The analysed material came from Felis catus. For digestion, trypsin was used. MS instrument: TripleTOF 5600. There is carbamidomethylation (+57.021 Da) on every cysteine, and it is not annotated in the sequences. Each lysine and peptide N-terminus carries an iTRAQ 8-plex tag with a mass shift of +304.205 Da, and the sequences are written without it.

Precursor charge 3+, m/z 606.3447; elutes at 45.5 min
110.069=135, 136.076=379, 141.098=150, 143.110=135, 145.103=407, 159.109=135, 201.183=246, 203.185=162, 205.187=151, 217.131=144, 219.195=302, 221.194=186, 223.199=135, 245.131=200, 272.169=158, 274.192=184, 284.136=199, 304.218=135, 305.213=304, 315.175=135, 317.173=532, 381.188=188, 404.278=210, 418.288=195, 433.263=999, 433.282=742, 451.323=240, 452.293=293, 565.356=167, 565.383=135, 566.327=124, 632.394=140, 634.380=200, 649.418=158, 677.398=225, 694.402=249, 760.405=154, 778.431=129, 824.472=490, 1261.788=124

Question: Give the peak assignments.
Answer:
  305.21 tag ion
  433.26 b1
  451.32 y1
  565.36 y2
  677.40 b3
  694.40 y3
  824.47 b4

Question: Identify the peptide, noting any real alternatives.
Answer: QPFFWLENK (confidence 0.98)

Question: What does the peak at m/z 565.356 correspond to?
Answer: The ion at m/z 565.356 is y2, corresponding to the last 2 residues (NK), charge 1+.